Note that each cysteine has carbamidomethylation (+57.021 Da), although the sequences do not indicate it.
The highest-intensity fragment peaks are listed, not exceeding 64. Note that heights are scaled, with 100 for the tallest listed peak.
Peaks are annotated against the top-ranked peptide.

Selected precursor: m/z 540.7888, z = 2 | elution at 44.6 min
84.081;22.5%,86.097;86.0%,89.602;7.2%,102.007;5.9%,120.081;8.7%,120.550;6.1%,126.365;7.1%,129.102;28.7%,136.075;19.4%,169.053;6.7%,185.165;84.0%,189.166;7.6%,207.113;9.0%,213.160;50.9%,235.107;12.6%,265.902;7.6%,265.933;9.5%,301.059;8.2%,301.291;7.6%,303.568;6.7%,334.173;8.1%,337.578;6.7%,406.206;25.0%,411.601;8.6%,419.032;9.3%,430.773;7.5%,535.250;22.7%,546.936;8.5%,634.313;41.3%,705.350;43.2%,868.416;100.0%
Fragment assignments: 406.21 [y4], 535.25 [y5], 634.31 [y6], 705.35 [y7], 868.42 [y8], 213.16 [b2], 185.17 [a2], 207.11 [int(YA-28)], 235.11 [int(YA)], 86.10 [L/I immonium], 136.08 [Y immonium]
Candidate: IVYAVESGSR (99%)
PTMs: none
Monoisotopic mass: 1079.5611 Da
Bonds covered: 5 of 9

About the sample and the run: The origin of the sample is Bacillus atrophaeus ATCC 9372. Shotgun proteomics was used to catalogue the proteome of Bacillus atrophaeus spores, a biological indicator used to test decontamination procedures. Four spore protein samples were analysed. Proteolysis: trypsin. Mass spectrometer used: Q Exactive HF.